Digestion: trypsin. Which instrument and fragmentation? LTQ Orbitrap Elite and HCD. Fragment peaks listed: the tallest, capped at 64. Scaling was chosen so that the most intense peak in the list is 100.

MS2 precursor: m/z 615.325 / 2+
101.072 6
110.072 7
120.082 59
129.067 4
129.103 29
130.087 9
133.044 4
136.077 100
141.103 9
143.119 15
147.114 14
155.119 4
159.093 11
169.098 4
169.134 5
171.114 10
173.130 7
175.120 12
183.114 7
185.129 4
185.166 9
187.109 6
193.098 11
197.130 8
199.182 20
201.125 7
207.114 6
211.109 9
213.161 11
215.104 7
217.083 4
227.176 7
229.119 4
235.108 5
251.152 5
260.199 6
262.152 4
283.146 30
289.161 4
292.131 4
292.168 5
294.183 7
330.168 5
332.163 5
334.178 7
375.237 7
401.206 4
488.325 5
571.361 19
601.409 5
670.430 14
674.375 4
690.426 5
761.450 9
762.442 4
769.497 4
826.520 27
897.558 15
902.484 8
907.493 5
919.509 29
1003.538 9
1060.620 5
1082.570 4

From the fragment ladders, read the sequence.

The precursor ion at m/z 615.325 carries charge 2+, so its neutral mass is 1228.635 Da.

The y ladder begins at 19.018 (water plus a proton) and is read from the C-terminus:
y1 175.120: +156.102 = R
y2 262.152: +87.032 = S
y3 375.237: +113.085 = L/I
y4 488.325: +113.088 = L/I
y5 601.409: +113.084 = L/I
y6 761.450: +160.041 = C(+57.02)
y8 919.509: +158.059 = tentatively A + S, or G + T, order unknown
y9 1082.570: +163.061 = Y
From the last y ion to the whole peptide (MH+): 147.07 = F

Together the steps give FY<gap 158.059>C(+57.02)LLLSR, with each open stretch written as its mass. L stands for leucine or isoleucine, which have the same mass.

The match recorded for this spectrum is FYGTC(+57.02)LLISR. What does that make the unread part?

GT accounts for the 158.059 gap (calc. 158.069).
Peptide mass: 1228.627 Da (calculated).

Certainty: 99%
Peak annotations: 120.082 (Imm-F), 133.044 (Imm-C(cam)), 136.077 (Imm-Y), 175.120 (y1), 262.152 (y2), 283.146 (a2), 375.237 (y3), 488.325 (y4), 601.409 (y5), 761.450 (y6), 902.484 (y8-NH3), 919.509 (y8), 1082.570 (y9)
Likely interfering peptide: GIYAGVVPVSLR, charge 2, m/z 615.87; its peaks: 171.114 (b2), 334.178 (b3), 571.361 (y5), 670.430 (y6), 769.497 (y7), 826.520 (y8), 897.558 (y9), 1060.620 (y10)